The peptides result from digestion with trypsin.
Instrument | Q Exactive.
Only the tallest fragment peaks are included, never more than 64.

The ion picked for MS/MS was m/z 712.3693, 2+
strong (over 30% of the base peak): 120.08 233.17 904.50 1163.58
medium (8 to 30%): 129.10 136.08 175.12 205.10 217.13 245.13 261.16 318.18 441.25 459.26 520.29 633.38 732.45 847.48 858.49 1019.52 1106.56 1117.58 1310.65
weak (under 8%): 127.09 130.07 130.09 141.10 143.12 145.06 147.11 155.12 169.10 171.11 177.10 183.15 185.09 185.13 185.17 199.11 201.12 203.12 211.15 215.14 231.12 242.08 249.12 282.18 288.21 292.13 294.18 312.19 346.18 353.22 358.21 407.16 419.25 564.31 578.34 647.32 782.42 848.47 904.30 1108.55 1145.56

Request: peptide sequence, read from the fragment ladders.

Converting the precursor at m/z 712.3693 (2+) to neutral mass gives 1422.724 Da.

y series, C-terminal residue first, counted from water plus a proton (19.018):
y1 175.12: +156.10 = R
y2 288.21: +113.09 = L/I
y3 419.25: +131.04 = M
y4 520.29: +101.04 = T
y5 633.38: +113.09 = L/I
y6 732.45: +99.07 = V
y7 847.48: +115.03 = a gap consistent with D
y8 904.50: +57.02 = G
y9 1019.52: +115.02 = D
y10 1106.56: +87.04 = S
y11 1163.58: +57.02 = G
y12 1310.65: +147.07 = F
Spacing between the final y ion and MH+: 113.08 = L/I

b series read N-terminus first; origin at a proton (1.007):
b2 261.16: +260.15 = perhaps F + L/I (order unknown)
b3 318.18: +57.02 = G

Reading, N- to C-terminus: LFGSDG<gap 115.03>VLTMLR (unresolved stretches are given as masses). Each L may be isoleucine.

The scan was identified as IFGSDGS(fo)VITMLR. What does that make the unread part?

115.03 = S(fo) (calculated 115.027)
Calculated mass 1422.718 Da; observed 1422.724 Da.

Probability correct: 0.90
Labelled peaks: [(120.08, "Imm-F"), (145.06, "internal GS"), (175.12, "y(1)"), (177.10, "internal FG-CO"), (205.10, "internal FG"), (215.14, "internal IT"), (233.17, "a(2)"), (261.16, "b(2)"), (288.21, "y(2)"), (292.13, "internal FGS"), (318.18, "b(3)"), (346.18, "internal ITM"), (358.21, "y(6)-NH3(2+)"), (407.16, "internal FGSD"), (419.25, "y(3)"), (459.26, "internal ITML"), (520.29, "y(4)"), (633.38, "y(5)"), (732.45, "y(6)"), (847.48, "y(7)"), (904.50, "y(8)"), (1019.52, "y(9)"), (1106.56, "y(10)"), (1145.56, "y(11)-H2O"), (1163.58, "y(11)"), (1310.65, "y(12)")]